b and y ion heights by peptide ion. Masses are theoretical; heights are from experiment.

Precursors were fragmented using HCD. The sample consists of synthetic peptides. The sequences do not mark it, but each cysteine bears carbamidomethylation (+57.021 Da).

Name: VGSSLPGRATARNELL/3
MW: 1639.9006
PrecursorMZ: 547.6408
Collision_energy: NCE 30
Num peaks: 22
132.10 2 y1
157.10 10 b2
244.13 2 b3
245.19 1 y2
331.16 1 b4
444.25 1 b5
444.25 1 y8^2
499.27 1 b11^2
522.30 1 y9^2
550.81 1 y10^2
577.33 1 b12^2
599.34 49 y11^2
634.35 1 b13^2
655.88 10 y12^2
698.87 2 b14^2
699.40 17 y13^2
742.91 44 y14^2
754.42 1 b8
755.41 2 b15^2
771.42 100 y15^2
816.46 1 y7
887.49 1 y8

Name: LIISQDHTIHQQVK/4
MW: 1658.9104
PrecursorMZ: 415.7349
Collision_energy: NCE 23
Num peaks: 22
147.11 3 y1
227.18 14 b2
320.18 2 y5^2
330.85 1 y8^3
374.24 1 y3
376.72 1 y6^2
404.22 1 b7^2
411.88 2 y10^3
427.25 1 y7^2
440.89 19 y11^3
472.25 1 b12^3
478.59 100 y12^3
495.78 4 y8^2
502.30 3 y4
505.28 1 b13^3
516.28 13 y13^3
553.29 7 y9^2
617.32 13 y10^2
639.36 2 y5
660.84 57 y11^2
717.38 6 y12^2
752.44 1 y6

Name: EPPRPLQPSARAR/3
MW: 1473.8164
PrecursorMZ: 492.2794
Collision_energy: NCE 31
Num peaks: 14
175.12 44 y1
227.10 12 b2
246.16 6 y2
329.19 50 y6^2
393.22 17 y7^2
473.29 9 y4
498.29 93 y9^2
537.29 7 b10^2
560.33 9 y5
576.34 10 y10^2
624.87 100 y11^2
650.86 11 b12^2
657.38 49 y6
673.39 25 y12^2

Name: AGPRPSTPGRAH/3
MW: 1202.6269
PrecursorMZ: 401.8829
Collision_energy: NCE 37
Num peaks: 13
129.07 8 b2
156.08 29 y1
227.11 9 y2
269.15 23 y5^2
382.22 28 b4
383.21 8 y3
440.24 45 y4
537.29 100 y5
538.29 47 y10^2
566.30 21 b6
566.80 15 y11^2
667.35 6 b7
822.42 15 y8

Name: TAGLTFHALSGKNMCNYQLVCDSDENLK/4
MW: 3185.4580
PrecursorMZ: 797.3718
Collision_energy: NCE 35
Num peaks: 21
147.11 32 y1
173.09 62 b2
230.11 43 b3
260.20 21 y2
343.20 9 b4
374.24 32 y3
490.70 9 y8^2
503.28 28 y4
618.31 19 y5
705.34 47 y6
728.37 20 b7
799.41 25 b8
820.37 34 y7
820.37 34 y21^3
852.40 7 b16^2
912.49 28 b9
980.40 100 y8
999.53 8 b10
1056.55 9 b11
1079.47 37 y9
1192.55 15 y10

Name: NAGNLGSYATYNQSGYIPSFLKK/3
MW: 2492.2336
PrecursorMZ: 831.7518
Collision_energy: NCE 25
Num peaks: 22
147.11 6 y1
186.09 56 b2
243.11 22 b3
275.21 6 y2
357.15 29 b4
360.23 6 y6^2
470.24 30 b5
614.29 6 b7
719.45 58 y6
772.91 6 y13^2
777.35 6 b8
823.43 28 y14^2
858.95 20 y15^2
940.48 18 y16^2
949.44 6 b10
984.00 16 y17^2
1012.51 100 y18^2
1069.05 28 y19^2
1126.07 16 y20^2
1139.65 16 y10
1154.58 49 y21^2
1381.75 6 y12

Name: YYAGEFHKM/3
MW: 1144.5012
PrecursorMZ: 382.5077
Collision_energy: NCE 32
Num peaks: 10
150.06 24 y1
278.15 100 y2
281.64 19 y4^2
374.68 22 y6^2
410.19 21 y7^2
415.21 88 y3
562.28 50 y4
691.32 13 y5
748.34 88 y6
819.38 55 y7